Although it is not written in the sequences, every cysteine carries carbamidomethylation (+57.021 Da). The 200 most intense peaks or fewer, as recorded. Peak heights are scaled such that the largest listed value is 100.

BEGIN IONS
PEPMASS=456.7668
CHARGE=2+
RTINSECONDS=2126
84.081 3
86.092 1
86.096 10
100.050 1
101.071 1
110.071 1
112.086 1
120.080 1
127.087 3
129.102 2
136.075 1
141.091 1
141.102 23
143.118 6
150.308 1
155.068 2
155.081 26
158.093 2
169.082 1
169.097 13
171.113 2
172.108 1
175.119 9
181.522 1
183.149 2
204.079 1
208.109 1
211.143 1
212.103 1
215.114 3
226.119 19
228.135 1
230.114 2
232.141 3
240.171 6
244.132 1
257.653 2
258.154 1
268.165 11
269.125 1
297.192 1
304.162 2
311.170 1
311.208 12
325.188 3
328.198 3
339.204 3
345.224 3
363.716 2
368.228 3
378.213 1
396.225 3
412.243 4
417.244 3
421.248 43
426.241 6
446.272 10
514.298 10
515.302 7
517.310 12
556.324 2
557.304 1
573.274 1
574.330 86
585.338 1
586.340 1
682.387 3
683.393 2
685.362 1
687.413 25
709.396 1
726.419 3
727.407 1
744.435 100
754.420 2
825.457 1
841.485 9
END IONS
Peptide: APGLGATLGR, very strong
Molecular formula: C39H69N13O12; Backbone bonds with an ion: 9 of 9; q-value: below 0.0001; Source protein: Glucose-6-phosphate 1-dehydrogenase (TGME49_294200, A0A125YWK7); Residues: 441-450; Organism: Toxoplasma gondii; Neutral mass: 911.519 Da; Order taken from the database: none
Fragment annotation: 744.435: y8, 574.330: y6, 421.248: y9^2, 155.081: internal-PG, 687.413: y7, 141.102: a2, 226.119: b3, 169.097: b2, 311.208: a4, 517.310: y5, 268.165: internal-PGL, 86.096: Imm-L/I, 446.272: y4, 841.485: y9, 175.119: y1, 143.118: internal-GL-CO, 412.243: y9-H2O^2, 345.224: y3, 127.087: internal-PG-CO, 232.141: y2, 325.188: internal-PGLG, 368.228: a5, 726.419: y8-H2O, 328.198: y3-NH3, 396.225: b5, 215.114: y2-NH3, 339.204: b4, 363.716: y8-H2O^2, 230.114: internal-GAT, 171.113: internal-GL, 556.324: y6-H2O, 158.093: y1-NH3, 112.086: Imm-R-NH3, 557.304: y6-NH3, 727.407: y8-NH3, 208.109: b3-H2O, 228.135: internal-GLG, 212.103: internal-GAT-H2O, 378.213: b5-H2O

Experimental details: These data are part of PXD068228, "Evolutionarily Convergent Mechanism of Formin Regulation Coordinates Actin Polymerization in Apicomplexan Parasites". Source organism: Toxoplasma gondii ME49. The sample: strain: ME49; extract: in-gel tryptic digest. Proteins were subjected to digestion with trypsin. What were the spectra measured on? Orbitrap Eclipse.